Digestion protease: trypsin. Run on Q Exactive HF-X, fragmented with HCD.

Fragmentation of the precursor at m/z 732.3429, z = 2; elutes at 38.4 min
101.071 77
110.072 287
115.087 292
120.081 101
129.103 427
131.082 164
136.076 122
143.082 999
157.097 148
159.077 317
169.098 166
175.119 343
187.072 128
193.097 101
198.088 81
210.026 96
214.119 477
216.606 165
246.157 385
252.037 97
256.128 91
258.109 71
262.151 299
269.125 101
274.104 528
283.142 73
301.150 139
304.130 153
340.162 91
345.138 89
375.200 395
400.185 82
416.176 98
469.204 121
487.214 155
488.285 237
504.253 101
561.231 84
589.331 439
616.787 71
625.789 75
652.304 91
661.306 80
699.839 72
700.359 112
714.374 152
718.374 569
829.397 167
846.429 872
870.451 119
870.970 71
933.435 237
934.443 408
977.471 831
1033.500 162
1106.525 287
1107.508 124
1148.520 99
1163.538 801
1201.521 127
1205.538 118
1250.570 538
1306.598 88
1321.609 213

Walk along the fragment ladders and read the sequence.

The precursor ion at m/z 732.3429 carries charge 2+, so its neutral mass is 1462.671 Da.

y ladder, read from the C-terminal end, beginning with water plus a proton (19.018):
y1 175.119: +156.101 = R
y2 246.157: +71.038 = A
y3 375.200: +129.043 = E
y4 488.285: +113.085 = L/I
y5 589.331: +101.046 = T
y6 718.374: +129.043 = E
y7 846.429: +128.055 = Q
y8 977.471: +131.042 = M
y9 1106.525: +129.054 = E
y10 1163.538: +57.013 = G
y11 1250.570: +87.032 = S
y12 1321.609: +71.039 = A
Delta mass, final y ion to intact peptide (MH+): 142.07 = maybe A + A

From the N-terminus, the b series, with one proton (1.007) as its origin:
b2 143.082: +142.075 = maybe A + A
b3 214.119: +71.037 = A
b4 301.150: +87.031 = S
b ion 487.214: +186.064 = perhaps W, or A + D, or E + G (order unknown)

That gives (142.075 Da)ASGEMQETLEAR; these steps do not settle the rest. Any L could be I.

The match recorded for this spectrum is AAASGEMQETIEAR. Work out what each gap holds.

- AA: calculated 142.074, observed 142.075
Its calculated mass is 1462.672 Da, and the precursor gives 1462.671.

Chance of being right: 99%
Peak annotations: {"101.071": "imm Q", "115.087": "a2", "131.082": "int AS-CO", "143.082": "b2", "159.077": "int AS", "175.119": "y1", "187.072": "int GE", "214.119": "b3", "246.157": "y2", "258.109": "int QE", "274.104": "int SGE", "283.142": "b4-H2O", "301.150": "b4", "340.162": "b5-H2O", "345.138": "int ASGE", "375.200": "y3", "469.204": "b6-H2O", "487.214": "b6", "488.285": "y4", "589.331": "y5", "616.787": "y11-H2O²⁺", "625.789": "y11²⁺", "652.304": "y12-H2O²⁺", "661.306": "y12²⁺", "700.359": "y6-H2O", "718.374": "y6", "846.429": "y7", "977.471": "y8", "1106.525": "y9", "1163.538": "y10", "1250.570": "y11", "1321.609": "y12"}